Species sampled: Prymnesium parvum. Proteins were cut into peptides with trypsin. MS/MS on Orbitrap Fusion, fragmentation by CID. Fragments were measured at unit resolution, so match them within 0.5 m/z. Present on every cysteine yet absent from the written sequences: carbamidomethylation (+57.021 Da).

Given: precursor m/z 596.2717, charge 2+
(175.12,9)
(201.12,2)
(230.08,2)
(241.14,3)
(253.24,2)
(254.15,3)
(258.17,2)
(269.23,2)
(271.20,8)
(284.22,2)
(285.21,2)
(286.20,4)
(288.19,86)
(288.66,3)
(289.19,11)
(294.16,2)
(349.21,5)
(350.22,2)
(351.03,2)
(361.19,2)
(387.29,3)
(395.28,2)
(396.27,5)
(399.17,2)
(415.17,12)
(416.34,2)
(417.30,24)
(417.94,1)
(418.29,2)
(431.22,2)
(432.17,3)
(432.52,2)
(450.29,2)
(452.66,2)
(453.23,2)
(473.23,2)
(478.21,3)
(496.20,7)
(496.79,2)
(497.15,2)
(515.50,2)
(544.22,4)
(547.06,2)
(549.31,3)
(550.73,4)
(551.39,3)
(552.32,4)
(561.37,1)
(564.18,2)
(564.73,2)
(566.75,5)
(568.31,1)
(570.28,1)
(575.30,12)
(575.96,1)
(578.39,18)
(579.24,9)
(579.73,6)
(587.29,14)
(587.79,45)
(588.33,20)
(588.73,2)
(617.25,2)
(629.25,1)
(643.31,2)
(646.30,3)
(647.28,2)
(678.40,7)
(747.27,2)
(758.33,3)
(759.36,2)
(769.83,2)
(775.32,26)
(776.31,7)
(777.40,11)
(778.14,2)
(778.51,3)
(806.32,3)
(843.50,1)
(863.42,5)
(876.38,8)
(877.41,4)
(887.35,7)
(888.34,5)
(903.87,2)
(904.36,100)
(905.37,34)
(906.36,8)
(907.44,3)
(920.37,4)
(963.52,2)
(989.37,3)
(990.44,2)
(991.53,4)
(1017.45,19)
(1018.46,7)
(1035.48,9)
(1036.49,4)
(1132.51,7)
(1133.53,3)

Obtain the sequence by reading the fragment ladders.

Neutral precursor mass: 1190.529 Da, from m/z 596.2717 at charge 2+.

Series: y; read from: C-terminus; start: water plus a proton (19.018):
y1 175.12: +156.10 = R
y2 288.19: +113.07 = L/I
y3 417.30: +129.11 = E
y? 777.40: +360.10 = residues not identified by this step
y? 1035.48: +258.08 = perhaps E + E
Last y ion to whole peptide (MH+): 156.06 = R

b ions in order from the N-terminus, measured from a proton (1.007):
b2 286.20: +285.19 = maybe E + R, or V + W; order not shown
b3 415.17: +128.97 = E
b4 575.30: +160.13 = C(+57.02)
b5 646.30: +71.00 = A
b6 775.32: +129.02 = E
b7 904.36: +129.04 = E
b8 1017.45: +113.09 = L/I
From the end of the b ladder to the whole peptide (MH+, less water): 156.08 = R

The complement of y 1035.48 lies 129.14 from b 286.20: E

This spectrum was matched to REECAEELR, which has a computed mass of 1190.535 Da. The masses do not tell L from I, so that choice is not read from the ladders.

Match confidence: almost certain
Labelled peaks:
* 175.12 = y1
* 271.20 = y2-NH3
* 286.20 = b2
* 288.19 = y2
* 387.29 = a3
* 415.17 = b3
* 416.34 = b3 isotope
* 417.30 = y3
* 575.30 = b4
* 587.29 = precursor-H2O 2+
* 646.30 = b5
* 758.33 = b6-NH3
* 775.32 = b6
* 776.31 = b6 isotope
* 777.40 = y6
* 876.38 = a7
* 887.35 = b7-NH3
* 904.36 = b7
* 905.37 = b7 isotope
* 1017.45 = b8
* 1035.48 = y8
* 1036.49 = y8 isotope